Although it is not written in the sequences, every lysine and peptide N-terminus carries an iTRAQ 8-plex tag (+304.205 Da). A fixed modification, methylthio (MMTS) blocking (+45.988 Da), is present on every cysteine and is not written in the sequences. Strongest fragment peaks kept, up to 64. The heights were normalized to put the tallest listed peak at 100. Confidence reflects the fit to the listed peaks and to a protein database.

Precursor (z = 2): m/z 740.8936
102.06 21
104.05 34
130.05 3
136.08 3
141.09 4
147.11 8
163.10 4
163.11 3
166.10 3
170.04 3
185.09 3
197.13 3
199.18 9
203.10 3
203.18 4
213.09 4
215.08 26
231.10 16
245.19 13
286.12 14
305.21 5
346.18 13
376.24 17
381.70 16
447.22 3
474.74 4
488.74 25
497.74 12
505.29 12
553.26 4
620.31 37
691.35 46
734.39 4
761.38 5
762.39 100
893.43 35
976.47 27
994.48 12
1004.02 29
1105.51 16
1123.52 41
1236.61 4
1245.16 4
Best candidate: AEDAAMTELLL, 0.99
Modifications: only the fixed ones | Molecular formula: C57[13C]7H109N14[15N]O22S | Error: -4.8 ppm | Matched intensity: 68% | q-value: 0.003 | Neutral mass: 1479.773 Da
Peak assignments: {"762.39": "b5", "691.35": "b4", "1123.52": "b8", "620.31": "b3", "893.43": "b6", "104.05": "imm. M", "976.47": "b7-H2O", "102.06": "imm. E", "376.24": "b1", "1105.51": "b8-H2O", "231.10": "int(TE)", "245.19": "y2", "505.29": "b2", "994.48": "b7", "305.21": "cleaved tag", "1236.61": "b9", "213.09": "int(TE-H2O)", "203.10": "int(TE-CO)"}

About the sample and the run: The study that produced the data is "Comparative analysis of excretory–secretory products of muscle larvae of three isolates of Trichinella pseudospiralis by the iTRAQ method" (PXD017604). The biological material was derived from Trichinella pseudospiralis. Sample details: material: excretory-secretory products of muscle larvae; time: muscle larva stage; isolates mixed: USA, Australia, Russia (2 channels each). Cleaved with trypsin. The instrument in this experiment was Q Exactive.